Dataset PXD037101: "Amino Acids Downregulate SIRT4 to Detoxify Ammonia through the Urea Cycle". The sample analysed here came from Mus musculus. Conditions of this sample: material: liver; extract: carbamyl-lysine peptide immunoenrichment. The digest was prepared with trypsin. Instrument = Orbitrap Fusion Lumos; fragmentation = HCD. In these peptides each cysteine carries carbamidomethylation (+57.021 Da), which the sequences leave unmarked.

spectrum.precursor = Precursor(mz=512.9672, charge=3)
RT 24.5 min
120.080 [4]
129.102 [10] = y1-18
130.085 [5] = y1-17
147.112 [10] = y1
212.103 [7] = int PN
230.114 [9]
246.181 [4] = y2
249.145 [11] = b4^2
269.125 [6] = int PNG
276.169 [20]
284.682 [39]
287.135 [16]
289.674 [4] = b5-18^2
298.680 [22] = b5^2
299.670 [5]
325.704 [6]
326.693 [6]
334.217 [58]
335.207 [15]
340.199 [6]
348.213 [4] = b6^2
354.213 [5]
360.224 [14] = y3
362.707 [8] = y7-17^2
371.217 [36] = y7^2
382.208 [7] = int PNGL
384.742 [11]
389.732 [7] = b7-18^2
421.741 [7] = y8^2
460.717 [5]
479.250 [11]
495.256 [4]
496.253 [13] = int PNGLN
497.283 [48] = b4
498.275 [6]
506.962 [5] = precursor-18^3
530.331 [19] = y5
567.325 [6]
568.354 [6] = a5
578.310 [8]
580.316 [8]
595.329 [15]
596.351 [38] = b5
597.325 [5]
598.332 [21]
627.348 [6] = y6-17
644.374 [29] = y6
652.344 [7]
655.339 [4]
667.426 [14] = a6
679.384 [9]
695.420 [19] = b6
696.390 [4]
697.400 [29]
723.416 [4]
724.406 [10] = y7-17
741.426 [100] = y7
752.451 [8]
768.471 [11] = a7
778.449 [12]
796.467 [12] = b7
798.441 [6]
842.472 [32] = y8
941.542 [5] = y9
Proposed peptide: RKPDVVTPNGLNVK (prob. 0.99)
Modifications: none
Elemental formula: C67H117N21O20
Calculated mass: 1535.8784 Da
Share of listed intensity explained: 59%
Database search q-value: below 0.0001
Observed mass: 1535.880 Da
Stretches of unproven order: R1-D4, G10-L11